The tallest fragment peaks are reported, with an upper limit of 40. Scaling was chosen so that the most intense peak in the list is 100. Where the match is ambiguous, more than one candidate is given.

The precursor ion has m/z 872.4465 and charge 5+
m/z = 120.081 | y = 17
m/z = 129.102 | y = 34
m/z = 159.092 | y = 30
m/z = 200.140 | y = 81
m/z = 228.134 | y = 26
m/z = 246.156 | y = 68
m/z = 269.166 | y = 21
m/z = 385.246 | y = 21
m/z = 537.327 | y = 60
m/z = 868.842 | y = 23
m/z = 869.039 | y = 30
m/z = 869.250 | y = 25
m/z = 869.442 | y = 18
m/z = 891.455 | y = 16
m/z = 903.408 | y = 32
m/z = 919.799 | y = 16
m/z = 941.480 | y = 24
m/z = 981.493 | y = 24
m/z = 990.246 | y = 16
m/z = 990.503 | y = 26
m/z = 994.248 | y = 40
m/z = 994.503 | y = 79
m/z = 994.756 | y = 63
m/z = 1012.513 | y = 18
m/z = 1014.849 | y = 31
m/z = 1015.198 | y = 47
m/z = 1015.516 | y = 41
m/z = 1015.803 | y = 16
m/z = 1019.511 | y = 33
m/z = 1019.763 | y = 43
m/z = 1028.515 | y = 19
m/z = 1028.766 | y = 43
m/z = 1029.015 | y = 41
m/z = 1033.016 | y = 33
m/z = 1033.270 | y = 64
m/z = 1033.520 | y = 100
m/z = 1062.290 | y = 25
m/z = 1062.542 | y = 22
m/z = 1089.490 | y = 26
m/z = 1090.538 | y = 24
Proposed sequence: LGITPQEHVNNITGQFLALWDRLGISNDGWASTTDPRHK
Posterior probability: 60%
Identified fragments: imm F 120.081, y1-H2O 129.102, imm W 159.092, y4(2+) 269.166, b4 385.246, y4 537.327, prec-H2O(5+) 868.842, prec-NH3(5+) 869.039, y8 941.480, y9-H2O 994.503, y9 1012.513, y27(3+) 1014.849, y29(3+) 1090.538

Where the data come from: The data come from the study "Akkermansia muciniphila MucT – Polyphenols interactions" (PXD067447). Material from Akkermansia muciniphila ATCC BAA-835 was analysed. Recorded for this sample: strain: MucT (ATCC BAA-835); material: cells; medium: basal medium; treatment: vehicle control; time: 21 h. Cleavage enzyme: trypsin. Acquisition details: instrument Orbitrap Exploris 480, fragmentation HCD.